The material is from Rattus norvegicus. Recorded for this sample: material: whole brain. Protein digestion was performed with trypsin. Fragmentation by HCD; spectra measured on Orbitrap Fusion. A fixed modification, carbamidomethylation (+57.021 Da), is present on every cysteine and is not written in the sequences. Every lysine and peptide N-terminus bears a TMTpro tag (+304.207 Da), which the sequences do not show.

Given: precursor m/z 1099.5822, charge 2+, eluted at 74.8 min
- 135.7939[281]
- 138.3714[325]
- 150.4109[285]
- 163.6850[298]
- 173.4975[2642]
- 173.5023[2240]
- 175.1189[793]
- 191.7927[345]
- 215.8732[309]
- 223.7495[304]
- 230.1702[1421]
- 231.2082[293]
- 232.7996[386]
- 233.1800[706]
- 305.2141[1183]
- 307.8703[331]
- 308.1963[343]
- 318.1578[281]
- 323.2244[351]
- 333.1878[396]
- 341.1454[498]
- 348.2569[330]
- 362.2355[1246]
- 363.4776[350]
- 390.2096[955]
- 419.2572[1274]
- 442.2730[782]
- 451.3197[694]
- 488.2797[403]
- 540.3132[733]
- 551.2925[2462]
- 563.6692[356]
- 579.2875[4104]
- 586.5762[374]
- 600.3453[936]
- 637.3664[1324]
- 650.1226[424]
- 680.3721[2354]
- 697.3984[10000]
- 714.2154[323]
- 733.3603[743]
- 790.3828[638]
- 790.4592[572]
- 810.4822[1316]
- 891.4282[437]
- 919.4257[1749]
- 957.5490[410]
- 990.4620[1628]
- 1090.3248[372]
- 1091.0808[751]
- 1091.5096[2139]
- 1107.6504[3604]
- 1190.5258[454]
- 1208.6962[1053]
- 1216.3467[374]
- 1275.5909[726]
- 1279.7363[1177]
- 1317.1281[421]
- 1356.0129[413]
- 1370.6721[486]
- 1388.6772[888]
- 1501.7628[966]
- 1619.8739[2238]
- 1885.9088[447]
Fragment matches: 175.1189 is y1 +R; 333.1878 is y3 +GT; 390.2096 is y4 +G; 600.3453 is y6 +PL; 697.3984 is y7 +P; 810.4822 is y8 +L; 1107.6504 is y11 +PSL; 1208.6962 is y12 +T; 1279.7363 is y13 +A; 1619.8739 is y17; 362.2355 is b1 +G; 419.2572 is b2 +G; 579.2875 is b3 +C; 733.3603 is b5 +PG; 790.3828 is b6 +G; 919.4257 is b7 +E; 990.4620 is b8 +A; 1091.5096 is b9 +T; 1275.5909 is b11 +PS; 1388.6772 is b12 +L; 1501.7628 is b13 +L; 680.3721 is y7-NH3; 1370.6721 is b12-H2O; 551.2925 is a3; 891.4282 is a7; 308.1963 is int(LPP); 341.1454 is int(PGGE); 305.2141 is intact tag
Peptide: GGCPGGEATPSLLPPLGGTR [0.99]
Modifications: only the fixed ones
Precursor mass error: +0.6 ppm
Intensity explained: 69%
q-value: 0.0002
Protein: Transcription factor BTF3 (Btf3, A6I541)
Location: 20-39
Taxon: Rattus norvegicus
Residues whose order the peaks leave open: P4-G5, P10-S11, P15-L16, G18-T19